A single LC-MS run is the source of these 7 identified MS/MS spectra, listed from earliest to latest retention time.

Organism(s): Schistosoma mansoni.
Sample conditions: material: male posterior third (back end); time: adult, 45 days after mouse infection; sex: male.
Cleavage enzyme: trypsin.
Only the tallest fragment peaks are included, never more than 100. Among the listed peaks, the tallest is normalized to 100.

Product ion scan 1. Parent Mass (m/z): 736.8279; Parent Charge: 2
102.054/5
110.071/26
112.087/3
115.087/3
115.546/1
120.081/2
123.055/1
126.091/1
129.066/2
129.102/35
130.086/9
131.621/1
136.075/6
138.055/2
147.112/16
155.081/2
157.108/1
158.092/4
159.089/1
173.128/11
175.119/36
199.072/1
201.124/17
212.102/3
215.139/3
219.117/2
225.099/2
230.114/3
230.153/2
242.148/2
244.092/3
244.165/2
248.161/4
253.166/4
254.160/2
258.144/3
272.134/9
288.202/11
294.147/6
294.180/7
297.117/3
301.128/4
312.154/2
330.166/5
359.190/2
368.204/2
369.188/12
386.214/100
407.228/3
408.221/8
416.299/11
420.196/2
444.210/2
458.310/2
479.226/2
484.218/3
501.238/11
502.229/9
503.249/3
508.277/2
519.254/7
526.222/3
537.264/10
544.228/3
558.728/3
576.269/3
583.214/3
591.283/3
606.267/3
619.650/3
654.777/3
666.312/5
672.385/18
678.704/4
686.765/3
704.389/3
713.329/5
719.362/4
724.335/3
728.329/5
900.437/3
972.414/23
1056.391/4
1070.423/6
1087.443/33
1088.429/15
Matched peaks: imm. E (102.054), imm. H (110.071), imm. R-NH3 (112.087), imm. F (120.081), y1-H2O (157.108), y1-NH3 (158.092), y1 (175.119), internal PN (212.102), b2 (272.134), y3-H2O (368.204), y3-NH3 (369.188), y3 (386.214), b7-H2O(2+) (420.196), b4-H2O (484.218), y4 (501.238), b4 (502.229), b9(2+) (544.228), b8 (972.414), b9-NH3 (1070.423), b9 (1087.443)
ID: RDTEHFADDPNR (90%)

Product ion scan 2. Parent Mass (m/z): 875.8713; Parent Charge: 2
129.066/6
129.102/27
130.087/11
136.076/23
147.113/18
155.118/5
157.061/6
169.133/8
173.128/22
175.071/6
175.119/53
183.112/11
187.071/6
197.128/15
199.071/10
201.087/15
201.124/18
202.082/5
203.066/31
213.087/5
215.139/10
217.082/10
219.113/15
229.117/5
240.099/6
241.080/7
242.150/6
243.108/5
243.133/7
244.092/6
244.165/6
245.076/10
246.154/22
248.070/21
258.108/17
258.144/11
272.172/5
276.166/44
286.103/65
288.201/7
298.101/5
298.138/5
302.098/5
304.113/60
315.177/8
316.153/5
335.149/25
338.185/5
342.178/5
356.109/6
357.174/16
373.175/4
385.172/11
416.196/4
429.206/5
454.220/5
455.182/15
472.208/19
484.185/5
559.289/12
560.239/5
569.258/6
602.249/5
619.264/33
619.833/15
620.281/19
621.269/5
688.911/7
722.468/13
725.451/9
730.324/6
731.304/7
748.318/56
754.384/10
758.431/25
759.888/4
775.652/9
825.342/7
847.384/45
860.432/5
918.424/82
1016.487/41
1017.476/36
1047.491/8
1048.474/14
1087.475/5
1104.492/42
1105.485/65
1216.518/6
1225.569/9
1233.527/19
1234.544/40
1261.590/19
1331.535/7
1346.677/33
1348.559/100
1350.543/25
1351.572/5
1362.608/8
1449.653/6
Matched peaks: a2 (175.071), y1 (175.119), b2 (203.066), internal GEA-H2O (240.099), internal GEA (258.108), b3-H2O (286.103), internal DTV-H2O (298.138), internal DEG (302.098), b3 (304.113), internal DTV (316.153), y2 (335.149), internal GEAV (357.174), b4-H2O (385.172), y3-NH3 (455.182), y3 (472.208), y4-NH3 (602.249), y5 (748.318), y6 (847.384), y7 (918.424), y9 (1104.492), y10 (1233.527), y11-NH3 (1331.535), y11 (1348.559)
ID: SDTVDEGEAVEFHC(+57.02)R (99%)

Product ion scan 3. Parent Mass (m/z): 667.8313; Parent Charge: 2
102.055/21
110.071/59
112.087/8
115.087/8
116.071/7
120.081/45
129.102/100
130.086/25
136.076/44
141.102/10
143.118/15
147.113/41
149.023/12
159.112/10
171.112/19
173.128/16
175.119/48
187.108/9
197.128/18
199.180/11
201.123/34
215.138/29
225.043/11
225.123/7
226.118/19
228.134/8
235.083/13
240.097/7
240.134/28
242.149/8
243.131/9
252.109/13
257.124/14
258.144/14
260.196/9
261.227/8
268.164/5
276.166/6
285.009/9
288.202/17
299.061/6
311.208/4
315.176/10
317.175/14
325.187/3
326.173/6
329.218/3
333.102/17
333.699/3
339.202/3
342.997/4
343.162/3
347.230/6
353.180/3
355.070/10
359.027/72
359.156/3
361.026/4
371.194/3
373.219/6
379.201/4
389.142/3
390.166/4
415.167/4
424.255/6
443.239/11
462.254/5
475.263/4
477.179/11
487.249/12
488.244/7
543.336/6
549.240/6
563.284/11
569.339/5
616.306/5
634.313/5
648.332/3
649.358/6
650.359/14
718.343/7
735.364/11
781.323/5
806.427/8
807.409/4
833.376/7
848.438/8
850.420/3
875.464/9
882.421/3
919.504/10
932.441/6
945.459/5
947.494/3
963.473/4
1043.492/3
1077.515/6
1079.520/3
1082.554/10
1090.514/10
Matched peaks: a1 (102.055), y1-H2O (129.102), y1-NH3 (130.086), y1 (147.113), b2-H2O (240.134), b2 (258.144), y2 (260.196), y3-H2O (329.218), y3 (347.230), y4 (462.254), y5 (648.332), y6-NH3 (718.343), y6 (735.364), y7 (848.438), y8-H2O (945.459), y8 (963.473), y9 (1077.515)
ID: EKNDLSWDSIK (99%)

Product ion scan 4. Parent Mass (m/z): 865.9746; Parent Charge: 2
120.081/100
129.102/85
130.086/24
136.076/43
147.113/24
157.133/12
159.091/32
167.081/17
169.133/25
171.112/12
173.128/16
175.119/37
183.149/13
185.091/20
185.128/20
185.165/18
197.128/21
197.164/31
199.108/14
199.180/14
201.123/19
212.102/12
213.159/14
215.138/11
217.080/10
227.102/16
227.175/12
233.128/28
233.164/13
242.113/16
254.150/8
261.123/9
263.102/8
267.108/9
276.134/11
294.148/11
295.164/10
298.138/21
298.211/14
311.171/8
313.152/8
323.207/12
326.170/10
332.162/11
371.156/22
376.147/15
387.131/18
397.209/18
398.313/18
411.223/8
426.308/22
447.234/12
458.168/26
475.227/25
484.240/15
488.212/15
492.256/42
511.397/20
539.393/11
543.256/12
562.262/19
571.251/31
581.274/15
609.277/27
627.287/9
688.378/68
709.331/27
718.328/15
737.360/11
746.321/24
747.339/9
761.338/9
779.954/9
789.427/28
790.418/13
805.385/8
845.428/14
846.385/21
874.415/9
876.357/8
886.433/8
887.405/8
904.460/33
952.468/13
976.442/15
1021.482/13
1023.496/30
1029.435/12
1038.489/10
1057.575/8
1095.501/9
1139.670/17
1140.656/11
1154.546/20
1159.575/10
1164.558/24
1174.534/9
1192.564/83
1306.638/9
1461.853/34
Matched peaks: imm. F (120.081), y1-H2O (129.102), y1-NH3 (130.086), y1 (147.113), imm. W (159.091), internal PGS (242.113), internal LAI (298.211), internal PGSE (371.156), a4 (398.313), b4 (426.308), y3 (447.234), internal PGSEI (484.240), a5 (511.397), b5 (539.393), y4 (562.262), y5 (709.331), y6-NH3 (805.385), y8 (1038.489), y9 (1095.501), y10 (1192.564)
ID: KLAILPGSEIFDNWK (99%)

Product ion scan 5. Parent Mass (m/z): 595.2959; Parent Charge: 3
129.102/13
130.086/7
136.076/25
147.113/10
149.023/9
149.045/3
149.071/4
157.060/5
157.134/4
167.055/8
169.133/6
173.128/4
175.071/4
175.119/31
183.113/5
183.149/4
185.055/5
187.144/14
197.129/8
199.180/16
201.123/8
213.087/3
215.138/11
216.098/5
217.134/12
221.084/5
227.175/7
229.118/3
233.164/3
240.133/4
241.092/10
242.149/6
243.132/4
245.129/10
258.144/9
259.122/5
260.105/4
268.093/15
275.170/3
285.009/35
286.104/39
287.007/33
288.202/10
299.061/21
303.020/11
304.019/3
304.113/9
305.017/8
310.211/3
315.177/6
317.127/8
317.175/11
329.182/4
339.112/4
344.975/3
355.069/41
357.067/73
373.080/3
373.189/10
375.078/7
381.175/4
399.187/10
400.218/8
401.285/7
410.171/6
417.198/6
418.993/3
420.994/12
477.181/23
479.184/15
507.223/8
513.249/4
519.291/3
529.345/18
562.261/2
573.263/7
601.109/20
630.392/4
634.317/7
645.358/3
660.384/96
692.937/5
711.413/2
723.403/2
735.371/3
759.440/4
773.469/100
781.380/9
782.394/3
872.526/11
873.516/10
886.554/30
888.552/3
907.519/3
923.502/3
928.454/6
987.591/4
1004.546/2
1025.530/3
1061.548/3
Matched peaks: y1-H2O (129.102), y1-NH3 (130.086), y1 (147.113), a2 (187.144), b2-H2O (197.129), b2 (215.138), y2-NH3 (258.144), y2 (275.170), b3 (329.182), b4 (400.218), b5-H2O (513.249), y4 (519.291), y5 (634.317), y6 (781.380), y7 (928.454), y8 (1025.530)
ID: LTNAMVEPFFDMLQK (90%)

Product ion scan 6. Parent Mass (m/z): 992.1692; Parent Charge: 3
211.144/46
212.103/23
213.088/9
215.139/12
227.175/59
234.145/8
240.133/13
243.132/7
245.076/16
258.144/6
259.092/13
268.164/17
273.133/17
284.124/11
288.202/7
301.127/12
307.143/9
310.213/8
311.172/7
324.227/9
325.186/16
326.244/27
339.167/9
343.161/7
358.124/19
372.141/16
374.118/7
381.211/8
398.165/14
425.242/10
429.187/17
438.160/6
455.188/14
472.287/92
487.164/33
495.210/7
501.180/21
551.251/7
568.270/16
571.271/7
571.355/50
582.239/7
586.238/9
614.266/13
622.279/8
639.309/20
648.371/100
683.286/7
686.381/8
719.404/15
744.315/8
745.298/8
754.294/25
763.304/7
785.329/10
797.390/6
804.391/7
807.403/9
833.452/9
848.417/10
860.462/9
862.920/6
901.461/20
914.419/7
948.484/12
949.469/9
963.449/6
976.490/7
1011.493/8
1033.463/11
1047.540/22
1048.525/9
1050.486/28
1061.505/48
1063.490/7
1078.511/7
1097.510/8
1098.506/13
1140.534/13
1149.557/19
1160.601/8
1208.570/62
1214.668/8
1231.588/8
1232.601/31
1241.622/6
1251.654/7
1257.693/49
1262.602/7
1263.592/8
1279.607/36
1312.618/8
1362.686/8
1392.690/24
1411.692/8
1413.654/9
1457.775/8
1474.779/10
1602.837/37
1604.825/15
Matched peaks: y2 (234.145), a2 (273.133), b2 (301.127), y3 (381.211), b3 (429.187), y6 (648.371), y7 (719.404), b6-NH3 (763.304), y8 (833.452), y9 (948.484), y10 (1047.540), y12 (1257.693), y14 (1457.775)
ID: NWQSTYPGENGLAVSLPIVDNAPGLFSK (90%)

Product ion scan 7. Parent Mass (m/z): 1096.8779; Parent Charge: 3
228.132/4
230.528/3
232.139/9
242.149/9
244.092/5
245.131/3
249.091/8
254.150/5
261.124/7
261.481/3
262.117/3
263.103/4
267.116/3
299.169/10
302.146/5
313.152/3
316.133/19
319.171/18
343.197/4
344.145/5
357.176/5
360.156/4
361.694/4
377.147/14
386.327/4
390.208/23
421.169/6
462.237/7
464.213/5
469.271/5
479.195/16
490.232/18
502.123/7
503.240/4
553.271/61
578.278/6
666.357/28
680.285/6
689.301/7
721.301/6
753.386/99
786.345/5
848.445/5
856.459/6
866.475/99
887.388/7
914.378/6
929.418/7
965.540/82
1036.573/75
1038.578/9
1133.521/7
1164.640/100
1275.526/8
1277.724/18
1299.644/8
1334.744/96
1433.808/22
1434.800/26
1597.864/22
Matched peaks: y2 (232.139), y3-NH3 (302.146), y3 (319.171), y4 (390.208), y5 (553.271), y6 (666.357), y7 (753.386), y8 (866.475)
ID: M(+15.99)AEIM(+15.99)FEQFHAPAVYISIQAILSLYASGR (90%)